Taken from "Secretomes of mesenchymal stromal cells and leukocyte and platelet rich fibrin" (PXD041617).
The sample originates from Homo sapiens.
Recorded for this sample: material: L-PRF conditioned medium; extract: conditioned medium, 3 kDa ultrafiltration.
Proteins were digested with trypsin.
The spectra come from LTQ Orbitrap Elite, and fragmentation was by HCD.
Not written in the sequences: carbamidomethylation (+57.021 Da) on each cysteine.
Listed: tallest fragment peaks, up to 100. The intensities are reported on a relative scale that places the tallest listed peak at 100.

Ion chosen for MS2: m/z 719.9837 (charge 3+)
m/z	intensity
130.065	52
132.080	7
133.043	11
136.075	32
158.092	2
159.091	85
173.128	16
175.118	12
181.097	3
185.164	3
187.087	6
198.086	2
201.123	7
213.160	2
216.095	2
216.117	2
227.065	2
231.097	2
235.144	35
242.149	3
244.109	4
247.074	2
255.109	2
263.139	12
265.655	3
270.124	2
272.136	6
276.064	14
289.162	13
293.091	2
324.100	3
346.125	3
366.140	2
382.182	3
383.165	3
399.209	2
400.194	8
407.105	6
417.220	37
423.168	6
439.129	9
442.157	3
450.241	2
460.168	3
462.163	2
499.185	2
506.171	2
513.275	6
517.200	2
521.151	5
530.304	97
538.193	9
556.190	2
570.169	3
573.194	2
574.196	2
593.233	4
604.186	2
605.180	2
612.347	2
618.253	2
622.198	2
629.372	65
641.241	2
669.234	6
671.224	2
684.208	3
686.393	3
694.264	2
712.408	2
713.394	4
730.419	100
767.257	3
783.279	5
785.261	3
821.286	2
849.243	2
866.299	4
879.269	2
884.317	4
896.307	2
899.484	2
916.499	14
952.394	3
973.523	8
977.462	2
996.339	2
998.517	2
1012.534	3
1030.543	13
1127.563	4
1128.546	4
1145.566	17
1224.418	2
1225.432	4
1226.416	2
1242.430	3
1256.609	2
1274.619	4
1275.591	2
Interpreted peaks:
mz,ion
175.118,y1
289.162,y2
417.220,y3
530.304,y4
265.655,y4(2+)
629.372,y5
730.419,y6
916.499,y7
973.523,y8
1030.543,y9
1145.566,y10
1274.619,y11
263.139,b2
423.168,b3
538.193,b4
669.234,b5
783.279,b6
1242.430,b11
158.092,y1-17
272.136,y2-17
399.209,y3-18
400.194,y3-17
513.275,y4-17
612.347,y5-17
712.408,y6-18
713.394,y6-17
450.241,y7-17(2+)
1012.534,y9-18
1127.563,y10-18
1128.546,y10-17
1256.609,y11-18
996.339,b8-17
1224.418,b11-18
235.144,a2
641.241,a5
173.128,int. TV-28
185.164,int. VI-28
201.123,int. TV
213.160,int. VI
231.097,int. TE
242.149,int. IQ
244.109,int. GW
247.074,int. DM
276.064,int. CD
324.100,int. YC
346.125,int. TEN[+0.9840]
407.105,int. CDM
439.129,int. YCD
460.168,int. NTEN[+0.9840]
462.163,int. DMNT
521.151,int. CDMN
570.169,int. YCDM
133.043,Imm-C(cam)
136.075,Imm-Y
159.091,Imm-W
Candidate sequences:
  VYCDMNTEN[+0.9840]GGWTVIQNR (99%)
Theoretical neutral mass: 2156.9255 Da
Error: +1.7 ppm
Explained intensity: 82%
Bonds covered: 16 of 17
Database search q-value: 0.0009
Taxon: Homo sapiens